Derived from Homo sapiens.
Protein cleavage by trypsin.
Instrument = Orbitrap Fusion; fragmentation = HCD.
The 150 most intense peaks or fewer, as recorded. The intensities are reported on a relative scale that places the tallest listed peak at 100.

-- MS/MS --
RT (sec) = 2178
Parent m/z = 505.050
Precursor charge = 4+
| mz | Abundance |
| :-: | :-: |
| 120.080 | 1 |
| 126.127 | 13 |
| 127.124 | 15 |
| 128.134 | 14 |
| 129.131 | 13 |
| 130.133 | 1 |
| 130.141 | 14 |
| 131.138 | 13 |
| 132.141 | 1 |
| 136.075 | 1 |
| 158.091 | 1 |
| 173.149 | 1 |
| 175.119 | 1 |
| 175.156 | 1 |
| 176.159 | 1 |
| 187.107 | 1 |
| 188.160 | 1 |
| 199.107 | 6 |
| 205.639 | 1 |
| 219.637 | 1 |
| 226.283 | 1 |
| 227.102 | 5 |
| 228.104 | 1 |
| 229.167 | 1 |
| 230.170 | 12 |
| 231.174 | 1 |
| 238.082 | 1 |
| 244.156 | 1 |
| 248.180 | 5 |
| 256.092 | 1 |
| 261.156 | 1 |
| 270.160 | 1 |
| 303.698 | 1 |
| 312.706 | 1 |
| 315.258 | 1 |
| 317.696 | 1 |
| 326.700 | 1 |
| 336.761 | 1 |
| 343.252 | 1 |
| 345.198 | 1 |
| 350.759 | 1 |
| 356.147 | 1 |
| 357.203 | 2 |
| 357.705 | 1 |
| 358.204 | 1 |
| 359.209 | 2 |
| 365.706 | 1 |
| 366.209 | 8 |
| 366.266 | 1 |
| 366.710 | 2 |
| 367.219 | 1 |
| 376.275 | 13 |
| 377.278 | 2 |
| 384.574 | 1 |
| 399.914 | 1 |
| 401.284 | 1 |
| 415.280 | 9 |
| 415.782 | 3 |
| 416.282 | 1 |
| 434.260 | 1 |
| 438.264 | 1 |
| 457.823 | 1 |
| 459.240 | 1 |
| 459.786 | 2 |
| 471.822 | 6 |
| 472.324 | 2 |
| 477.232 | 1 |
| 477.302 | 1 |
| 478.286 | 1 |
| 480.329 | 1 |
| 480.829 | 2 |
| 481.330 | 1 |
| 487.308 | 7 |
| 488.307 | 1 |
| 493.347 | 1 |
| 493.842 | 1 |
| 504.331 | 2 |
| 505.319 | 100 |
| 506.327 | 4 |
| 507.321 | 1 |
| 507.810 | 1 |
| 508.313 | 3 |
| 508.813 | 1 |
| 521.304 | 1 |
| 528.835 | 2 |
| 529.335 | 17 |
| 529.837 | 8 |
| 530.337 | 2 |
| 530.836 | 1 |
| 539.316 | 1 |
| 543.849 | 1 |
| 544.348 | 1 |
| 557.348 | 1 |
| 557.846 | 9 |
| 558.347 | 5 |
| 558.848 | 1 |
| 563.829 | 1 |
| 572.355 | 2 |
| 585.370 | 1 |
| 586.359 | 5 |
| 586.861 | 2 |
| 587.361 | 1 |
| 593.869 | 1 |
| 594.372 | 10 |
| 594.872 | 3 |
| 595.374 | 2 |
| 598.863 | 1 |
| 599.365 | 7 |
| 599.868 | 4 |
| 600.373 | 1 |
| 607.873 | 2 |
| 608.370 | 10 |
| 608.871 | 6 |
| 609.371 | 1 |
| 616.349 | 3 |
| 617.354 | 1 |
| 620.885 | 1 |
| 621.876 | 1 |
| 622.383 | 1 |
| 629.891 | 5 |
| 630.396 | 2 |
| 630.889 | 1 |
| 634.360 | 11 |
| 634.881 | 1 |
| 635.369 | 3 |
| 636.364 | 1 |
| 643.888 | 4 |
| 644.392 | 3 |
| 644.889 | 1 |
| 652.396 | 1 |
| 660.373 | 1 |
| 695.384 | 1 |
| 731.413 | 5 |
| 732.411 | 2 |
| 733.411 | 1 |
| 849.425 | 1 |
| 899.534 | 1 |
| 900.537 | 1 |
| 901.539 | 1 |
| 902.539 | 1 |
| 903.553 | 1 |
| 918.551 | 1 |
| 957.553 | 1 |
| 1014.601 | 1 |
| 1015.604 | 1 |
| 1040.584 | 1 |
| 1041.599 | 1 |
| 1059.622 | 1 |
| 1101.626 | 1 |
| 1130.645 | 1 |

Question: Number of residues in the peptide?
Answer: Number of residues: 12.

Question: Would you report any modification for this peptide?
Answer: Yes. Modification list: a TMT 6/10/11-plex tag on the N-terminus, a TMT 6/10/11-plex tag on K2, deamidation on N5 and a TMT 6/10/11-plex tag on K12.

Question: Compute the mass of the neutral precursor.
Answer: 2016.171 Da, obtained as 4 × (m/z − 1.00728).

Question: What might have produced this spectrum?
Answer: (+229.16)-LK(+229.16)ELN(+0.98)GTAPEEK(+229.16) [high, 98%]

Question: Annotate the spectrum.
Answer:
m/z 126.127: tag reporter
m/z 127.124: tag reporter
m/z 128.134: tag reporter
m/z 129.131: tag reporter
m/z 130.133: tag reporter
m/z 130.141: tag reporter
m/z 131.138: tag reporter
m/z 132.141: tag reporter isotope
m/z 199.107: int PE-CO
m/z 227.102: int PE
m/z 228.104: int PE isotope
m/z 230.170: whole tag
m/z 231.174: whole tag isotope
m/z 244.156: y(2)-H2O++
m/z 315.258: a(1)+
m/z 343.252: b(1)+
m/z 350.759: b(2)++
m/z 356.147: int PEE
m/z 357.203: y(4)-H2O++
m/z 357.705: y(4)-H2O++ isotope
m/z 358.204: y(4)-H2O++ 2nd isotope
m/z 366.209: y(4)++
m/z 366.710: y(4)++ isotope
m/z 376.275: y(1)+
m/z 377.278: y(1)+ isotope
m/z 415.280: b(3)++
m/z 415.782: b(3)++ isotope
m/z 416.282: b(3)++ 2nd isotope
m/z 471.822: b(4)++
m/z 472.324: b(4)++ isotope
m/z 487.308: y(2)-H2O+
m/z 529.335: b(5)++
m/z 529.837: b(5)++ isotope
m/z 530.337: b(5)++ 2nd isotope
m/z 530.836: b(5)++ 3rd isotope
m/z 557.846: b(6)++
m/z 558.347: b(6)++ isotope
m/z 558.848: b(6)++ 2nd isotope
m/z 599.365: b(7)-H2O++
m/z 599.868: b(7)-H2O++ isotope
m/z 600.373: b(7)-H2O++ 2nd isotope
m/z 608.370: b(7)++
m/z 608.871: b(7)++ isotope
m/z 609.371: b(7)++ 2nd isotope
m/z 616.349: y(3)-H2O+
m/z 617.354: y(3)-H2O+ isotope
m/z 634.360: y(3)+
m/z 634.881: b(8)-H2O++
m/z 635.369: y(3)+ isotope
m/z 643.888: b(8)++
m/z 644.392: b(8)++ isotope
m/z 644.889: b(8)++ 2nd isotope
m/z 731.413: y(4)+
m/z 732.411: y(4)+ isotope
m/z 733.411: y(4)+ 2nd isotope

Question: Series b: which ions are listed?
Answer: b1, b2, b3, b4, b5, b6, b7 and b8.

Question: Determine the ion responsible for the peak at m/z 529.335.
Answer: The peak at m/z 529.335 comes from b(5)++, that is, the first 5 residues (LKELN), charge 2+.

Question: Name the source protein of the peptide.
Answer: Phospholipase A-2-activating protein (PLAA, Q9Y263), residues 555 to 566.